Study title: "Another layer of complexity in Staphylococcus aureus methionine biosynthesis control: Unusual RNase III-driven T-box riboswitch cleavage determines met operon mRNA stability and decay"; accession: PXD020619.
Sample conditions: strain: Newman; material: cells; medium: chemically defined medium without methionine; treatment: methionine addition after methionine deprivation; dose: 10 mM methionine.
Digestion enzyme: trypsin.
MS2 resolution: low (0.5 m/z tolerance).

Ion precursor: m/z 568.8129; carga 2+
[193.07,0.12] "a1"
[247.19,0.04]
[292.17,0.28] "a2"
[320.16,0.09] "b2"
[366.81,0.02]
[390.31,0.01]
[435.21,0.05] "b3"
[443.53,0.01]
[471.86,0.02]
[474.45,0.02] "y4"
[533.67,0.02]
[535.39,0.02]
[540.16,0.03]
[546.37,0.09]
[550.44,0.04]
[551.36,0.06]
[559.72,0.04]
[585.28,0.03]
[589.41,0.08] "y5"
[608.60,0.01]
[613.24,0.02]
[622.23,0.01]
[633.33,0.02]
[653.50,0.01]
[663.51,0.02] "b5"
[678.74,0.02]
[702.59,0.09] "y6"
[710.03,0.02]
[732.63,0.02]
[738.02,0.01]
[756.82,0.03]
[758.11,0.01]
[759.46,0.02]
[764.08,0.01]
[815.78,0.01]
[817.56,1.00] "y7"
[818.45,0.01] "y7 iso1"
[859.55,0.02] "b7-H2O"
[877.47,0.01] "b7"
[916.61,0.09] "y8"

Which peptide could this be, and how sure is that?
[Carbamidomethyl]-YVDLDTLLK - 85%; alternatively another sequence or form - 15%

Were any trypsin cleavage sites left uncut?
None.

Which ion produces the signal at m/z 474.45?
The peak at m/z 474.45 belongs to y4, i.e. the last 4 residues (TLLK), charge 1+.

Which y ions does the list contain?
y4, y5, y6, y7 and y8.